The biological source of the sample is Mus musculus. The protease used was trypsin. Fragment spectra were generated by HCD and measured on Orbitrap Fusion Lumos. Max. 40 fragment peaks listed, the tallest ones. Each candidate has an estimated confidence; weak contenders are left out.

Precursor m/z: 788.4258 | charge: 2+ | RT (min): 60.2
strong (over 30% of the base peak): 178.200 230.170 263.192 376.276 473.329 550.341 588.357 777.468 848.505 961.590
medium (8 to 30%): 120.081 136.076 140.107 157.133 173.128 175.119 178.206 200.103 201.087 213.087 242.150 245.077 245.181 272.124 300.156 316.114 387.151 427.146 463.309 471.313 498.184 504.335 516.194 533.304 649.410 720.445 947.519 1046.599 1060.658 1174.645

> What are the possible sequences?
  EDAEAVLAGAVSSK[+229.1629]: 0.99

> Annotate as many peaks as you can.
200.10 is internal AGA, 201.09 is internal AE, 230.17 is intact tag, 242.15 is internal LAG, 245.08 is b(2), 272.12 is internal AEA, 300.16 is internal EAV, 316.11 is b(3), 376.28 is y(1), 387.15 is internal DAEA, 427.15 is b(4)-18, 463.31 is y(2), 498.18 is b(5)-18, 516.19 is b(5), 550.34 is y(3), 649.41 is y(4), 720.45 is y(5), 777.47 is y(6), 848.51 is y(7), 961.59 is y(8), 1060.66 is y(9)

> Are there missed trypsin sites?
None were missed.

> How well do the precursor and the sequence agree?
The mass error is +1.0 ppm, as the calculated m/z is 788.4250.